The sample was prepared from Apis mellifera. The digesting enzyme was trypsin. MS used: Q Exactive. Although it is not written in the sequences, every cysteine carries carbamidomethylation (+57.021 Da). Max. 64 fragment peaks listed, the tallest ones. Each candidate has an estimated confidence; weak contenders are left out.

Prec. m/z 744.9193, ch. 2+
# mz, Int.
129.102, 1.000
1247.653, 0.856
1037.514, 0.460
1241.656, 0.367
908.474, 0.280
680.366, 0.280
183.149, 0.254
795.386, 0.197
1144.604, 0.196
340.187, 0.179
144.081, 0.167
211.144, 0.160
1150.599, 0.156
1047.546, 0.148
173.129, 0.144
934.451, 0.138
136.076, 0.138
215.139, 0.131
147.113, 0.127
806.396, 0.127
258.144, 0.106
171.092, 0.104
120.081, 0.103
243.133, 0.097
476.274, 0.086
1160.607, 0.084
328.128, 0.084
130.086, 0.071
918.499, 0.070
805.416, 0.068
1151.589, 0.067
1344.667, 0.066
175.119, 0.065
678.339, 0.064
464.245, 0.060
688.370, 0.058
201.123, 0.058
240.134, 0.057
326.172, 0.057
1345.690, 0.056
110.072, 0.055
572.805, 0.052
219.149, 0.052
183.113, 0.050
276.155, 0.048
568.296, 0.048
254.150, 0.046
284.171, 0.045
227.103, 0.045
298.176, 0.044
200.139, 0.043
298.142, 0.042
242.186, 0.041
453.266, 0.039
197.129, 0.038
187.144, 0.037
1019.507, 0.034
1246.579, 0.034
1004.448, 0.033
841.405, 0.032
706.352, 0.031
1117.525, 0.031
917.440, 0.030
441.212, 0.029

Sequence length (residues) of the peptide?
13 amino acid residues.

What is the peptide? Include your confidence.
- IKPLEIDGFSIEK: 99%

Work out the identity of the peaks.
  120.081 Imm-F
  129.102 y_1-H2O
  130.086 y_1-NH3
  147.113 y_1
  242.186 b_2
  258.144 y_2-H2O
  276.155 y_2
  340.187 int PLE
  476.274 y_4
  568.296 int PLEID
  680.366 y_6
  688.370 y_12^2
  795.386 y_7
  908.474 y_8
  1019.507 y_9-H2O
  1037.514 y_9
  1150.599 y_10
  1247.653 y_11
Likely also present: VFPPEIVTQLGCK, 2+, precursor 744.40. Ions: y_6 706.352, y_9 1047.546, y_10 1144.604, y_11 1241.656